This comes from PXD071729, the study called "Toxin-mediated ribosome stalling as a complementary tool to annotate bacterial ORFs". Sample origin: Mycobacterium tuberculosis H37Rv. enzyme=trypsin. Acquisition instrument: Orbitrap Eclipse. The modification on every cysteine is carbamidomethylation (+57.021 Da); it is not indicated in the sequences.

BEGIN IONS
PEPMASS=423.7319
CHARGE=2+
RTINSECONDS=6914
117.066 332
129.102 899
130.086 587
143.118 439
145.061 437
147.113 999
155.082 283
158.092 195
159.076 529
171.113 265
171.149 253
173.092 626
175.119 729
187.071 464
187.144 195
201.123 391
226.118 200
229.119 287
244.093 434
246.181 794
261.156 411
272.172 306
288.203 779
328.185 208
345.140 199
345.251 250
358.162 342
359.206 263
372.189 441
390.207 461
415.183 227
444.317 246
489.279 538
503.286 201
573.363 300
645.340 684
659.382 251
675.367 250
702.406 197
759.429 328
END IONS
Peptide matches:
  SGEEVVVK	0.99
Mods: none
Elemental formula: C36H63N9O14
Intensity explained: 38%
Cleavages seen: 7 of 7
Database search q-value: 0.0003
Protein match: Uncharacterized protein Rv0647c (Rv0647c, P9WQI1)
Residues: 183-190
Fragment annotation: 117.066: a2, 129.102: y1-H2O, 130.086: y1-NH3, 145.061: b2, 147.113: y1, 246.181: y2, 328.185: int. EVV, 345.251: y3, 358.162: int. EEV, 415.183: int. GEEV, 444.317: y4, 573.363: y5, 702.406: y6, 759.429: y7